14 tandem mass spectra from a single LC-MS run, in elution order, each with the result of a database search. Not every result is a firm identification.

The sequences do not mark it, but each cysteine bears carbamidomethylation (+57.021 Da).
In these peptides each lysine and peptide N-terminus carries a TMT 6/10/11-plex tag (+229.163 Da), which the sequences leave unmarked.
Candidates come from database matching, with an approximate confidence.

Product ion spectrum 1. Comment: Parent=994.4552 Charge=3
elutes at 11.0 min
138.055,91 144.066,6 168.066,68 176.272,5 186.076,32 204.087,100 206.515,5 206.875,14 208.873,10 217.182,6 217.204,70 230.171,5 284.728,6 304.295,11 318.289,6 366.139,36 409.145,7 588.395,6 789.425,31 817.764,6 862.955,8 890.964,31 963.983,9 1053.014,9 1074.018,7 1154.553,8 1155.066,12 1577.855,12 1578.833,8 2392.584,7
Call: no reliable match

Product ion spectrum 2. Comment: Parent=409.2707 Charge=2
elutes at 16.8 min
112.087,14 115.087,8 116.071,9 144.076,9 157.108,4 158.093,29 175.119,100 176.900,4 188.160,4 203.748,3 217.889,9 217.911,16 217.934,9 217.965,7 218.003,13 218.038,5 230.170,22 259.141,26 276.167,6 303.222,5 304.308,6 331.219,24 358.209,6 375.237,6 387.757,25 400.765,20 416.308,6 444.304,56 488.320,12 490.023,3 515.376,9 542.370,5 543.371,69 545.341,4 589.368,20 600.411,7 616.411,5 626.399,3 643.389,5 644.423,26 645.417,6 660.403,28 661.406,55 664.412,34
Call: unidentified

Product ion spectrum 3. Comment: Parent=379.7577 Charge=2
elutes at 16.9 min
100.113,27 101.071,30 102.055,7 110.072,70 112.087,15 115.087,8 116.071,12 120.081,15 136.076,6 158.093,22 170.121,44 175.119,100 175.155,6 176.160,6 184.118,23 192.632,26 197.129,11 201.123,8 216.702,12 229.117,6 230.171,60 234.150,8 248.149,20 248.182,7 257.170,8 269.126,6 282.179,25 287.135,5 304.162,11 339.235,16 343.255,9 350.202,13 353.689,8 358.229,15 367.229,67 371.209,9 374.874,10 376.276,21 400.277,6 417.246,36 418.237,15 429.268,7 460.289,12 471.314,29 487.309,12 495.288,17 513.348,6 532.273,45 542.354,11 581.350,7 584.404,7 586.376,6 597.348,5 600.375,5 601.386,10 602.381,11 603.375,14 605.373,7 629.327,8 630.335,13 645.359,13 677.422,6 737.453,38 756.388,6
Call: no peptide assigned

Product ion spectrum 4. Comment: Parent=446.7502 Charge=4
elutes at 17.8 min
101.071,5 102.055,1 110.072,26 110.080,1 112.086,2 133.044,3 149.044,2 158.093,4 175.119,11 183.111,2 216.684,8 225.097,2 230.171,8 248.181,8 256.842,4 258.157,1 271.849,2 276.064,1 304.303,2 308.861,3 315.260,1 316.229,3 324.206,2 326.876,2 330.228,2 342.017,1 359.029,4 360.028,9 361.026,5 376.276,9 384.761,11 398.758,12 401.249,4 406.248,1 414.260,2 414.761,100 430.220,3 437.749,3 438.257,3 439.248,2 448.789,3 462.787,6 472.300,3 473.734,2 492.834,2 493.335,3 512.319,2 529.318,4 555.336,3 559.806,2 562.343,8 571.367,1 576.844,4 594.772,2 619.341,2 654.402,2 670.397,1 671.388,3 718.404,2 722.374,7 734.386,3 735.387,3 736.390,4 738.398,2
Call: GLEHQDLDKDR, very low
What each peak is: 101.07 Q immonium; 102.06 E immonium; 110.07 H immonium; 112.09 R-NH3 immonium; 158.09 y1-NH3; 175.12 y1; 230.17 cleaved tag; 324.21 y3(2+); 438.26 y5(2+); 529.32 b3; 559.81 y7(2+)

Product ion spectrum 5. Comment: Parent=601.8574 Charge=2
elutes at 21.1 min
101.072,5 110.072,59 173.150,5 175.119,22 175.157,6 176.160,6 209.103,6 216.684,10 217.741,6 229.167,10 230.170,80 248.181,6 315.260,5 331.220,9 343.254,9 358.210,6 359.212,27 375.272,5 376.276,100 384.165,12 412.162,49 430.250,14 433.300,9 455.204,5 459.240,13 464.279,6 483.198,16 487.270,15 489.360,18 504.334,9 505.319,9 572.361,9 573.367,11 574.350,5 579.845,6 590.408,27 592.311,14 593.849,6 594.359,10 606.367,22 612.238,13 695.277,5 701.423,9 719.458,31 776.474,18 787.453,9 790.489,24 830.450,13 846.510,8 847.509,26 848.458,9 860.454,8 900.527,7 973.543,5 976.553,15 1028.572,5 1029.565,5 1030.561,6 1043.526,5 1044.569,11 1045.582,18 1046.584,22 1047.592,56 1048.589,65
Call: LQTSQLQR, low
What each peak is: 101.07 Q immonium; 175.12 y1; 230.17 cleaved tag; 315.26 a1; 343.25 b1; 572.36 b3; 787.45 b5; 860.45 y7; 900.53 b6

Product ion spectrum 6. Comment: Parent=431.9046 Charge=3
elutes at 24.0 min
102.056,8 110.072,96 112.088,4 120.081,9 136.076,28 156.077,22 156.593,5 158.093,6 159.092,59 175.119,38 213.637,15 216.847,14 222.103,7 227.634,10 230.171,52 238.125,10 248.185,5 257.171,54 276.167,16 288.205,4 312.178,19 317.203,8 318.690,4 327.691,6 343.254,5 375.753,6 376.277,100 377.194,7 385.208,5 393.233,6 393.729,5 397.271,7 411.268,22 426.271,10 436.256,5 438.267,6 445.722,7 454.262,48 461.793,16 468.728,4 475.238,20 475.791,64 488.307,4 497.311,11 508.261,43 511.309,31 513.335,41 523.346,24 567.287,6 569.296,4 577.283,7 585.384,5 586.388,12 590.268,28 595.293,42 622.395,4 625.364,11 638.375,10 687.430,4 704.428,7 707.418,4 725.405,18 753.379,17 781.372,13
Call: not identified

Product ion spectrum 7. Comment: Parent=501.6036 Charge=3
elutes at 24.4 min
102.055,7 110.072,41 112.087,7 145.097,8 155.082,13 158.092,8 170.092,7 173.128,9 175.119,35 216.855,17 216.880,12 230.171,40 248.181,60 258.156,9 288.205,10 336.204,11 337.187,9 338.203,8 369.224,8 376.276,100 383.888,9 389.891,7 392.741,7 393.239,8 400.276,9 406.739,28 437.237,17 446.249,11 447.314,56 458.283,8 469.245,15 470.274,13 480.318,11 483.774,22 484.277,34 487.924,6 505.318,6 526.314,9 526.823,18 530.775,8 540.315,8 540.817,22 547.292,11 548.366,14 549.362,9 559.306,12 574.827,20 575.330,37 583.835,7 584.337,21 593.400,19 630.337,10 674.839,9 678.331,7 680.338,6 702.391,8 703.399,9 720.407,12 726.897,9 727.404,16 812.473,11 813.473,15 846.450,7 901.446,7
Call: IRGDSDAPWTR, low
What each peak is: 112.09 R-NH3 immonium; 158.09 y1-NH3; 175.12 y1; 230.17 cleaved tag; 258.16 y2-H2O; 336.20 b4(2+); 437.24 b6(2+); 559.31 y4; 630.34 y5

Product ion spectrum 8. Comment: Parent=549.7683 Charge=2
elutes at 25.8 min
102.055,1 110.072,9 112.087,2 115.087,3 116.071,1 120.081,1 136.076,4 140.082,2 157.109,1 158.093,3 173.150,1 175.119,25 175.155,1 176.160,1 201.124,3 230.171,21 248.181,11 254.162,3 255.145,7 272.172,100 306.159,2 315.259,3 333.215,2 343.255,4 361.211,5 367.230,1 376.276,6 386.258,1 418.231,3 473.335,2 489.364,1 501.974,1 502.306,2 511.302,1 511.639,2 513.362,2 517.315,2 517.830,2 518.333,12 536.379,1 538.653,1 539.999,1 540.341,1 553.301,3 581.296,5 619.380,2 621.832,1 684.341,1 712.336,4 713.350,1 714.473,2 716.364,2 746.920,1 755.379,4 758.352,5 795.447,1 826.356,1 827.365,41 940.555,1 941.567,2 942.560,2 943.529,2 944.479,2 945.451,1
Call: MGYMDPR, moderate
What each peak is: 112.09 R-NH3 immonium; 136.08 Y immonium; 157.11 y1-H2O; 158.09 y1-NH3; 175.12 y1; 230.17 cleaved tag; 254.16 y2-H2O; 255.15 y2-NH3; 272.17 y2; 333.22 a1; 361.21 b1; 418.23 b2; 553.30 a3; 581.30 b3; 684.34 a4; 712.34 b4; 827.37 b5

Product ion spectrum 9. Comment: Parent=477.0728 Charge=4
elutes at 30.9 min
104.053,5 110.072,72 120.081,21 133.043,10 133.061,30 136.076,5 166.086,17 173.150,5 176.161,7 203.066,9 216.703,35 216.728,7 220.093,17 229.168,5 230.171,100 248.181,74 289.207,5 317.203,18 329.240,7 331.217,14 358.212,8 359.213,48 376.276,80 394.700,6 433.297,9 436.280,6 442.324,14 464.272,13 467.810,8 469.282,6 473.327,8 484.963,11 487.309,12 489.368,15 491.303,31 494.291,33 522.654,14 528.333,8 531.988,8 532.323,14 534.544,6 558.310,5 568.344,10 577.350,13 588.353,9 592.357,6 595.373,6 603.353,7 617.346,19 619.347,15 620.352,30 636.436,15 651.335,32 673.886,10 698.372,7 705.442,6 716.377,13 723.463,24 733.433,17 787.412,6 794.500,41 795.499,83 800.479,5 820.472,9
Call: unidentified

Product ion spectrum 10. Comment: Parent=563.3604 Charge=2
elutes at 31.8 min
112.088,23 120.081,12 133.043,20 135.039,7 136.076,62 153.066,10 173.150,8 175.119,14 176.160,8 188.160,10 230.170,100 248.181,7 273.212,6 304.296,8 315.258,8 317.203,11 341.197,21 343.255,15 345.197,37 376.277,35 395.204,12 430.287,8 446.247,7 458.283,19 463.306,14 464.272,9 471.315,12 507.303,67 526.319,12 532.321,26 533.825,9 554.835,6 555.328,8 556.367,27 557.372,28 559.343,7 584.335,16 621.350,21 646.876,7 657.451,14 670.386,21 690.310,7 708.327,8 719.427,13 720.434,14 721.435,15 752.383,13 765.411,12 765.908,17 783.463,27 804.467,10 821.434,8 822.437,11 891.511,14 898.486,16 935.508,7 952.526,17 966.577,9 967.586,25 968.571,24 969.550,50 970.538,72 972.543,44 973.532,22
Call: no reliable match

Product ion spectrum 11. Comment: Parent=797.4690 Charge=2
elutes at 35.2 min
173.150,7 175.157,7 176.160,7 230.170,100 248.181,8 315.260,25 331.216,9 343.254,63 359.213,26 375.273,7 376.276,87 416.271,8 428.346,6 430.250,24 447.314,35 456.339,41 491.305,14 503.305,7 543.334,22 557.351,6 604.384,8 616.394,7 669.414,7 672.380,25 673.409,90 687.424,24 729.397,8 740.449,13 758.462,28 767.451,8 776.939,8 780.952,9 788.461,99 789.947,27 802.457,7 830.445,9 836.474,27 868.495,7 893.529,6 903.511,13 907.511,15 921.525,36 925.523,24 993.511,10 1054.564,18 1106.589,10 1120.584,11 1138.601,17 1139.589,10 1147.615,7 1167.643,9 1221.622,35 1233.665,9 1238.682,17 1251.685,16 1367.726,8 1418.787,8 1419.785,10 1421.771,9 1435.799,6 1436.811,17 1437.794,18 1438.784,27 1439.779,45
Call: unidentified

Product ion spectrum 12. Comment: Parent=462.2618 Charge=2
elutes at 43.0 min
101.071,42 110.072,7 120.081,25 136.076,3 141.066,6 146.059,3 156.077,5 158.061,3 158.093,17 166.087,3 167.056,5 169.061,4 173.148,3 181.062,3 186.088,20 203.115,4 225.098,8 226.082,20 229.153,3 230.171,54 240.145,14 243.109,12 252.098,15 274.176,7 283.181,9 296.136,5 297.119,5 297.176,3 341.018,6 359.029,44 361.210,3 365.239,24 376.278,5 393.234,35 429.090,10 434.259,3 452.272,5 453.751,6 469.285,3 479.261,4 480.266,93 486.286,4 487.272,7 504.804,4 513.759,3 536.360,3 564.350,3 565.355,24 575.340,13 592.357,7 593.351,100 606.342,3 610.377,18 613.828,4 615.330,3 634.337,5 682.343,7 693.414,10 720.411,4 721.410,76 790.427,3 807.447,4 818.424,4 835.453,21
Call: unknown

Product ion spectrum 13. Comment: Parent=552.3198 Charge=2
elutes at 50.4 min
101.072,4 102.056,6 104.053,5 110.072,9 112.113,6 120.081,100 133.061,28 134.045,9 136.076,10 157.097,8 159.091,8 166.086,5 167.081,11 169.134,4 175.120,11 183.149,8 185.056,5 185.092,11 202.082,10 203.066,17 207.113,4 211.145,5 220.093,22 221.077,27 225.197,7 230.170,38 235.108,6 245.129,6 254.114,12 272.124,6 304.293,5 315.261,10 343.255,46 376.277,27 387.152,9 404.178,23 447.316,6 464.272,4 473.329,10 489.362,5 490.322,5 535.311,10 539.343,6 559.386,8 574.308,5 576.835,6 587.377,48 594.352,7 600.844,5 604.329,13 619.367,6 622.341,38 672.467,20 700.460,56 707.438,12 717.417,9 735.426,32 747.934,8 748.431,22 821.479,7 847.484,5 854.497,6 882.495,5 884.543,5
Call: none found

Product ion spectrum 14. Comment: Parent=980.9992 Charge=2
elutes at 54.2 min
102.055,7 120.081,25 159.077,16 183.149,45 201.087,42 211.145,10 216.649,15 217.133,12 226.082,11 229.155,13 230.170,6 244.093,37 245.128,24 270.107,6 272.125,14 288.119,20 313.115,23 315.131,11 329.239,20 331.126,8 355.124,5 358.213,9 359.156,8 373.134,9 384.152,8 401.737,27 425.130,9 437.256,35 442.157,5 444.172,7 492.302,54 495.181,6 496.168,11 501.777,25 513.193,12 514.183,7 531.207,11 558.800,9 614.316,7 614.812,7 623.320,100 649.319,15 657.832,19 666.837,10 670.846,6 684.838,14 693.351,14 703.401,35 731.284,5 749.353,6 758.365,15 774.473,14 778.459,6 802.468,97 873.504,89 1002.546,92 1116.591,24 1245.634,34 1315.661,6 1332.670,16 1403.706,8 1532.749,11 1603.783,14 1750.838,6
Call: none found

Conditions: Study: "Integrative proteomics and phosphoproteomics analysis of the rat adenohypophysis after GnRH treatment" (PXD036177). The origin of the sample is Rattus norvegicus. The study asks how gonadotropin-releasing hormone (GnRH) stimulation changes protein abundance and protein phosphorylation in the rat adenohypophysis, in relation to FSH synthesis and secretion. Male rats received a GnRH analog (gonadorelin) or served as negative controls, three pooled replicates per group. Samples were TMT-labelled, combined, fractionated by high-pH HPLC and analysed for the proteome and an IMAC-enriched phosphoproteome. Sample conditions: material: adenohypophysis; multiplexed conditions: negative control and GnRH (gonadorelin) treated. The enzyme used for digestion was trypsin. These are HCD spectra acquired on Q Exactive HF.